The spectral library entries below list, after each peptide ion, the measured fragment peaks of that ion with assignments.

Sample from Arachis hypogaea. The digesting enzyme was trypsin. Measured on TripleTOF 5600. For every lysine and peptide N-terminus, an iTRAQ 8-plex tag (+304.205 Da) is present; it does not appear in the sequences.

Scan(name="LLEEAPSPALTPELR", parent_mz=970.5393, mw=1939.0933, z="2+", ms2={
    2908.493: 100,
    418.294: (28, "b1"),
    1080.596: (22, "y10"),
    2803.443: 17,
    789.465: (12, "b4"),
    1080.638: 11,
    435.276: 10,
    860.498: (10, "b5"),
    1080.559: 8,
    1237.605: 8,
    288.204: (8, "y2"),
    1151.640: (7, "y11"),
    1670.895: 7,
    175.120: (7, "y1"),
    860.519: 7,
    219.194: 7,
    201.182: 7,
    1280.685: (6, "y12"),
    2802.355: 6,
    1409.723: (6, "y13"),
    785.393: 6,
    660.413: (6, "b3"),
    531.378: (6, "b2"),
    1302.660: 6,
    2603.368: 6,
    1409.777: 5,
    660.435: 5,
    514.296: (5, "y4"),
    1409.741: 5,
    860.473: 5,
    896.518: (4, "y8"),
    1293.648: 4,
    323.219: 4,
    2499.250: 4,
    362.234: 4,
    305.216: 4,
    656.365: 4,
    985.548: 3,
    481.309: 3,
    1234.655: 3,
    1280.646: 3,
    860.544: 3,
    1151.689: 3,
    785.432: 3,
    2585.249: 3,
    2891.484: 3,
    967.537: 3,
    1151.611: 3,
    1044.583: (3, "b7"),
    983.581: 3,
    1348.707: 3,
    531.361: 3,
    2899.400: 3,
    145.102: 3,
    1374.700: 2,
    1383.228: 2,
    110.072: 2,
    1152.672: 2,
    1565.826: 2,
    514.320: 2,
    436.265: 2,
    503.377: (2, "a2"),
    1336.689: 2,
    1409.692: 2
})
Posterior probability: 99%

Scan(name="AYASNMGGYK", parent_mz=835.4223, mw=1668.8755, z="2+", ms2={
    1669.847: 100,
    1669.915: 45,
    376.253: (15, "b1"),
    219.198: 13,
    539.320: (11, "b2"),
    201.179: 9,
    728.417: (9, "y4"),
    1131.572: (9, "y8"),
    1365.679: 9,
    1365.714: 9,
    1366.655: 9,
    451.317: (9, "y1"),
    1060.544: (8, "y7"),
    610.354: (8, "b3"),
    1451.698: 7,
    376.235: 7,
    1669.051: 6,
    1056.507: (6, "b8"),
    1295.621: 6,
    1366.750: 6,
    305.214: (5, "whole tag"),
    201.193: 5,
    163.110: 5,
    1365.632: 5,
    811.408: 5,
    1580.863: 5,
    826.438: (5, "precursor-H2O(2+)"),
    143.104: 4,
    973.519: (4, "y6"),
    203.183: 4,
    697.383: (4, "b4"),
    1294.649: (4, "y9"),
    826.924: (4, "precursor-NH3(2+)"),
    1451.632: 4,
    223.208: 4,
    1451.689: 4,
    943.484: 3,
    1219.550: (3, "b9"),
    511.307: 3,
    942.460: (3, "b6"),
    159.108: 3,
    614.380: (3, "y2"),
    1449.730: 3,
    147.111: 3,
    1000.491: 3,
    348.257: (3, "a1"),
    811.455: 3,
    1295.688: 3,
    756.322: 2,
    1348.688: 2,
    1294.582: 2,
    221.194: 2,
    304.232: 2,
    373.221: 2,
    1505.742: 2,
    139.084: 2,
    145.107: 2,
    205.189: 2,
    1121.543: 2,
    1447.661: 2,
    1191.623: 2,
    1076.440: 2,
    656.308: 2,
    1147.491: 2
})
Posterior probability: 99%